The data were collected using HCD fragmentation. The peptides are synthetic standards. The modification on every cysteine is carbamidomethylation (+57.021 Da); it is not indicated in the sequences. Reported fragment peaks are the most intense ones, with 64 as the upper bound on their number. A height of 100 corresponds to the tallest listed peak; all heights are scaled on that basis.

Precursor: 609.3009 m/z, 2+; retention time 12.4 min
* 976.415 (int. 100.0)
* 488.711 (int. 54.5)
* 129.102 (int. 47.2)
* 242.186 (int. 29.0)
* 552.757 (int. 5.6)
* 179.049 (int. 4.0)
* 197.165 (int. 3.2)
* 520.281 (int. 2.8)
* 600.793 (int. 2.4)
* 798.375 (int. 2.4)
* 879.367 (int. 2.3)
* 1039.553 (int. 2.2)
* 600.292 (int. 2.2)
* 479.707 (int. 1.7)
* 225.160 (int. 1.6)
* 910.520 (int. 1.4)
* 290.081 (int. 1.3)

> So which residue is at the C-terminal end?
Cysteine (C)

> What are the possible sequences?
LKPGTRGAEEC
Est. probability: 0.99
Alternatives: nothing close

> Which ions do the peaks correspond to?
{"179.049": "y_1", "879.367": "y_8", "976.415": "y_9", "488.711": "y_9 2+", "552.757": "y_10 2+", "242.186": "b_2", "1039.553": "b_10", "520.281": "b_10 2+", "290.081": "y_2-H2O", "479.707": "y_9-H2O 2+", "225.160": "b_2-NH3", "600.292": "precursor-H2O 2+", "600.793": "precursor-NH3 2+"}

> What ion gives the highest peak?
Peak m/z 976.415 -> y_9: the last 9 residues (PGTRGAEEC), charge 1+.